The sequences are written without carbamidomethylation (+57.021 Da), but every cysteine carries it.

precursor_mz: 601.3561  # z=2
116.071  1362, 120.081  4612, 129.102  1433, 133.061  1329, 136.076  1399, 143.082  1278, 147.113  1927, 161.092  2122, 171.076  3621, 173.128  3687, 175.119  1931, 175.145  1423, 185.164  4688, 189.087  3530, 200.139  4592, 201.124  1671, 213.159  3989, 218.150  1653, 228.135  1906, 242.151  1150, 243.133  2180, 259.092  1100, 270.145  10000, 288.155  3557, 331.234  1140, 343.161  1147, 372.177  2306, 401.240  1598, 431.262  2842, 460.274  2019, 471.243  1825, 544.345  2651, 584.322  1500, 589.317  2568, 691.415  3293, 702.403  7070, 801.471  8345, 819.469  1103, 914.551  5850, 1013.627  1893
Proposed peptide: STVLVIEELAK [near certain, 99%]
PTMs: none
Elemental formula: C54H96N12O18
Calculated mass: 1200.6966 Da
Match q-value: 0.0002
Precursor neutral mass: 1200.698 Da
Specificity: one end was not made by the enzyme
Residues whose order the peaks leave open: S1-T2
Ions assigned: {"y(1)-H2O": 129.102, "y(1)": 147.113, "a(2)": 161.092, "b(2)-H2O": 171.076, "int. VL-CO": 185.164, "b(2)": 189.087, "y(2)-H2O": 200.139, "y(2)-NH3": 201.124, "int. VL": 213.159, "y(2)": 218.150, "int. IE": 243.133, "int. EE": 259.092, "b(3)-H2O": 270.145, "b(3)": 288.155, "y(3)": 331.234, "int. IEE": 372.177, "b(4)": 401.240, "y(4)": 460.274, "int. VIEE": 471.243, "y(5)": 589.317, "y(6)": 702.403, "y(7)": 801.471, "y(8)": 914.551, "y(9)": 1013.627}

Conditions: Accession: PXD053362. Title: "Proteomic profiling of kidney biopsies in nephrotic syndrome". The sample derives from Homo sapiens. Kidney biopsies from children and adults with idiopathic nephrotic syndrome, classified as minimal change disease or focal segmental glomerulosclerosis across three age groups, were laser-microdissected into glomeruli and tubulointerstitium and analysed by label-free proteomics. The aim was to find proteomic patterns related to histological pattern and age. Sample details: material: laser-microdissected kidney biopsy tissue (FFPE); clinical group: idiopathic nephrotic syndrome. Proteins were cut into peptides with trypsin. Setup: Orbitrap Exploris 480, HCD.